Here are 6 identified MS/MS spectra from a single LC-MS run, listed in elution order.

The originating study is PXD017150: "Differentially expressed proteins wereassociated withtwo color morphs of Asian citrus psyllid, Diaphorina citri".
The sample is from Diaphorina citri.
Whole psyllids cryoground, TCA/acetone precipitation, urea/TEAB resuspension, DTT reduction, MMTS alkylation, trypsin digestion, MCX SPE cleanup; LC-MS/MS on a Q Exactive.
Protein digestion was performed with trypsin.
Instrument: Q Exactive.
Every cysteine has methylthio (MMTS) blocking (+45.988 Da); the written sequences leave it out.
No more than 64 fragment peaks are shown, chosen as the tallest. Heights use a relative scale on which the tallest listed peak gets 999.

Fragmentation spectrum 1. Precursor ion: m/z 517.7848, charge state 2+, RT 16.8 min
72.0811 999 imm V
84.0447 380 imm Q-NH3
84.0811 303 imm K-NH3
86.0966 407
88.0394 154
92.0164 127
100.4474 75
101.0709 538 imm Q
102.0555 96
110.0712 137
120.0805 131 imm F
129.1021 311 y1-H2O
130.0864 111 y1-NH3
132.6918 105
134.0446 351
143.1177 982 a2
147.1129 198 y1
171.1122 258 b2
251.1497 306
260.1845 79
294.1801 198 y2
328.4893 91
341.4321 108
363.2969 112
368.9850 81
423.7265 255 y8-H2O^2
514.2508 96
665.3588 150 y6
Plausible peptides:
- AVQAAQTAFK, 90%
Mods: none; Elemental formula: C46H75N13O14; Precursor mass error: -0.6 ppm; Share of listed intensity explained: 67%; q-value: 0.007; Order taken from the database: A1-V2, Q3-A4, A5-A8

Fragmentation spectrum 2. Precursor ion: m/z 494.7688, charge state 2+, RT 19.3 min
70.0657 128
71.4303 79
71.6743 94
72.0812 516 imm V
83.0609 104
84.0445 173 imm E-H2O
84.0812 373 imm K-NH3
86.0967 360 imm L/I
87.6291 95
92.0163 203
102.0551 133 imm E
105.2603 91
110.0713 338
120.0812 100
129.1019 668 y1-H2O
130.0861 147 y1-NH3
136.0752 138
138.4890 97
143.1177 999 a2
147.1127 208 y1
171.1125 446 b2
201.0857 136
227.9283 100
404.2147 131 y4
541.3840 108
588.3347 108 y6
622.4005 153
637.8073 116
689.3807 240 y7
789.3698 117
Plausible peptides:
- AVETALDAAK, 99%
Mods: none; Elemental formula: C42H73N11O16; Precursor mass error: -0.6 ppm; Share of listed intensity explained: 67%; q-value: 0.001; Order taken from the database: A1-V2, A5-L6, D7-A9

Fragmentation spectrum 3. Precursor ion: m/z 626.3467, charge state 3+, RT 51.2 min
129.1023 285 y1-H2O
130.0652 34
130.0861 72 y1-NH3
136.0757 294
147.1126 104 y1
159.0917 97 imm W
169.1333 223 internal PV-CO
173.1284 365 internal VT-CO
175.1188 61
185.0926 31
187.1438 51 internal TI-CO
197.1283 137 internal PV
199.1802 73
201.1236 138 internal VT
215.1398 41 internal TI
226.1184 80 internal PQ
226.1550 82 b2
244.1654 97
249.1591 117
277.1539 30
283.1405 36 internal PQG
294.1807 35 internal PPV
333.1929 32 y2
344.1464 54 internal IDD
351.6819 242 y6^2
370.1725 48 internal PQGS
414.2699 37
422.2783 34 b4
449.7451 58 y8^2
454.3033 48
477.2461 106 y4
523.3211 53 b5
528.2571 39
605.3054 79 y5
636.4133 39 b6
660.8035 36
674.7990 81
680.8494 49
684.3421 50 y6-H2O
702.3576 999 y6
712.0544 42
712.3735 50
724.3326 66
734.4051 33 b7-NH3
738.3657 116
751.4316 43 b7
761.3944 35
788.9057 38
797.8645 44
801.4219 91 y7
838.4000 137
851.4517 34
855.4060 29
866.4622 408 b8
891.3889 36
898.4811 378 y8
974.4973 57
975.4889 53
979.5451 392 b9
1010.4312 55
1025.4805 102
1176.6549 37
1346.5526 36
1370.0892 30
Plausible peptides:
- KPPVTIDDLPVPQGSWK, 99%
Mods: none; Elemental formula: C87H137N21O25; Precursor mass error: +4.7 ppm; Share of listed intensity explained: 71%; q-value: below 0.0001; Order taken from the database: K1-P2, P3-V4, G14-S15

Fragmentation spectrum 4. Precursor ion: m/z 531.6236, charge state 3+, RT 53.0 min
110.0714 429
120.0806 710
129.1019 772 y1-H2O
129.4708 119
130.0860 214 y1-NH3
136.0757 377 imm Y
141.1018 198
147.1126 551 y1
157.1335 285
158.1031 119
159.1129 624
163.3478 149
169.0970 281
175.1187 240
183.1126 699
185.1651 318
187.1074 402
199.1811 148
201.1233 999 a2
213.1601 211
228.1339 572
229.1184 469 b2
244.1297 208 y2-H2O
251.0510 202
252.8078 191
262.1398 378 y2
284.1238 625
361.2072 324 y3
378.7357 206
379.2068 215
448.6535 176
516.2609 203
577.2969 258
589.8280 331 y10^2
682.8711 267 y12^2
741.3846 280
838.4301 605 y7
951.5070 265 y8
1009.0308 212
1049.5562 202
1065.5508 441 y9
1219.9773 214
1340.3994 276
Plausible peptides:
- LDSVLNIADKYVDK, 99%
Mods: none; Elemental formula: C71H117N17O24; Precursor mass error: +2.0 ppm; Share of listed intensity explained: 41%; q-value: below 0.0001; Order taken from the database: L1-D2, S3-V4, A8-Y11

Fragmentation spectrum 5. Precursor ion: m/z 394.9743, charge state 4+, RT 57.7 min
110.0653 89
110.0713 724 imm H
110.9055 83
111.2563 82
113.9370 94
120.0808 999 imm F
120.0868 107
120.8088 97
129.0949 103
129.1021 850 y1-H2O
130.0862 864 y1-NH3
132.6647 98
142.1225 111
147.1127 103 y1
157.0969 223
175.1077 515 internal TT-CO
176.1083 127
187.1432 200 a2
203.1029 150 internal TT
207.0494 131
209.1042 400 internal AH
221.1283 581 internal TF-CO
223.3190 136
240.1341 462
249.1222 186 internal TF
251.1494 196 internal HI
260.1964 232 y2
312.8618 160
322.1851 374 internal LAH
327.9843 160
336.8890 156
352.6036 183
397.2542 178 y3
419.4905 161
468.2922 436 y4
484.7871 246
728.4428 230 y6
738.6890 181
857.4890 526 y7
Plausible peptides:
- ITTFEKEFLAHIK, 99%
Mods: none; Elemental formula: C75H117N17O20; Precursor mass error: +1.3 ppm; Share of listed intensity explained: 71%; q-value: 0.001; Order taken from the database: I1-K6, F8-L9

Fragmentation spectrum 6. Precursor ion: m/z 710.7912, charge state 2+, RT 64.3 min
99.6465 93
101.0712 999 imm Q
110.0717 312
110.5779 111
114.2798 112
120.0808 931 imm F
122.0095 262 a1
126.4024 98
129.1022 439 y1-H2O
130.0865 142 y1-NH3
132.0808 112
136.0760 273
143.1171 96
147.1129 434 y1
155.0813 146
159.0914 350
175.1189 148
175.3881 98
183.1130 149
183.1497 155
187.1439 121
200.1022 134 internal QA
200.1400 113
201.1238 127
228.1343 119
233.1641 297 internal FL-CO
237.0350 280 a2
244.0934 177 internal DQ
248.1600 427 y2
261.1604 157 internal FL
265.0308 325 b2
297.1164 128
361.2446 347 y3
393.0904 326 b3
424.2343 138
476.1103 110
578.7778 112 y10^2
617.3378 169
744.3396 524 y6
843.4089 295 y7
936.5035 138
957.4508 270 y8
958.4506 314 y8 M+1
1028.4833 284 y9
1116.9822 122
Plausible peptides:
- CDQANVCSFLTK, 99%
Mods: only the fixed ones; Elemental formula: C57H93N15O19S4; Precursor mass error: +1.7 ppm; Share of listed intensity explained: 68%; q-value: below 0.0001; Order taken from the database: C1-D2, C7-F9